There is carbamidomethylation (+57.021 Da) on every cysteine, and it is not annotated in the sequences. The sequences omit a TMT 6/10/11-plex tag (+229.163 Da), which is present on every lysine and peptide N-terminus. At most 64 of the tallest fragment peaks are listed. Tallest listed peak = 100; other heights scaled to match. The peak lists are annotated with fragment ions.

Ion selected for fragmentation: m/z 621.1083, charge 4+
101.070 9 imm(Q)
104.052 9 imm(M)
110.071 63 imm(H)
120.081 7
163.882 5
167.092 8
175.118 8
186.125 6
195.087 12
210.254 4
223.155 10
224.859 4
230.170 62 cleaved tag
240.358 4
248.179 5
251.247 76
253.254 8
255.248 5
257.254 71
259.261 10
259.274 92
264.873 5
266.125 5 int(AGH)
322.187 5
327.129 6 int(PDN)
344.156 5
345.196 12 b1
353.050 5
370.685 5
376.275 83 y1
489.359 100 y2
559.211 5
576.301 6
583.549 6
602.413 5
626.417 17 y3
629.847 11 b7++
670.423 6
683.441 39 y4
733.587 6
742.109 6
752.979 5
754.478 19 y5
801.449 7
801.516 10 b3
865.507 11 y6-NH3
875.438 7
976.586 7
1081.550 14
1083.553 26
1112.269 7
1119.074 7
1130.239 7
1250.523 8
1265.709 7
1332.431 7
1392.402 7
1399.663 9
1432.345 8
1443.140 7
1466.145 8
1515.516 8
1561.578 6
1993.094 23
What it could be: {"DVKPDNMLIDQAGHLK": "very strong, 99%"}
Mass error: +0.5 ppm; Cleavages seen: 8 of 15; From protein: non-specific serine/threonine protein kinase (MGAL_10B030722, A0A8B6GUF9); Observed mass: 2480.404 Da; Order taken from the database: V2-K3, P4-M7, L8-Q11

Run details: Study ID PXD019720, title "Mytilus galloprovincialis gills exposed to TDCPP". Organism of origin: Mytilus galloprovincialis. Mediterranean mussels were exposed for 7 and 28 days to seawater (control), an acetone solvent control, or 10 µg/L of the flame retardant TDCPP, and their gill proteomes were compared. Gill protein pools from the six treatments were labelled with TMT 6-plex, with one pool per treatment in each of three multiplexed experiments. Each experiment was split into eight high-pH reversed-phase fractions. Gill proteins extracted in urea/thiourea/CHAPS, pooled (4 gills), acetone-precipitated, reduced, alkylated, trypsin-digested, TMT6plex-labelled, high-pH reversed-phase fractionated (8 fractions); nanoLC-MS/MS on an LTQ Orbitrap Elite. Recorded for this sample: run type: fraction series; material: gills; mixed conditions: control, solvent control (acetone) and TDCPP 10 µg/L at 7 and 28 days; extract: high pH reversed-phase peptide fraction; fraction: fraction 5. The proteins had been digested by trypsin. MS/MS acquired on LTQ Orbitrap Elite.